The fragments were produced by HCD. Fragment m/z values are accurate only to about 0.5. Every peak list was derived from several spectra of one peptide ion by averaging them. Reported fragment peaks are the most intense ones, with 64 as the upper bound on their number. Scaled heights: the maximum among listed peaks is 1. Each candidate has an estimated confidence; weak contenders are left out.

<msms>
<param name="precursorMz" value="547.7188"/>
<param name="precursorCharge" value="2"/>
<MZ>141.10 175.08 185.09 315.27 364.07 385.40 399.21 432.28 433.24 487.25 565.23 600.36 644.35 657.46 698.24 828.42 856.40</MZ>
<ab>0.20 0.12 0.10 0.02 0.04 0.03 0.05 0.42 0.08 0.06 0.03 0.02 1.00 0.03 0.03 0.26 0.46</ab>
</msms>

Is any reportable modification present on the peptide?
Yes, namely phosphorylation on S3.

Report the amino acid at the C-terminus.
R (arginine).

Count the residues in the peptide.
Its length is 9 residues.

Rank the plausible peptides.
APS[Phospho]DPDAWR 99%

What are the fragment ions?
644.35 = y5 | 432.28 = y3 | 828.42 = y7-H3PO4 | 141.10 = a2 | 175.08 = y1 | 433.24 = y3+i | 565.23 = b6-H3PO4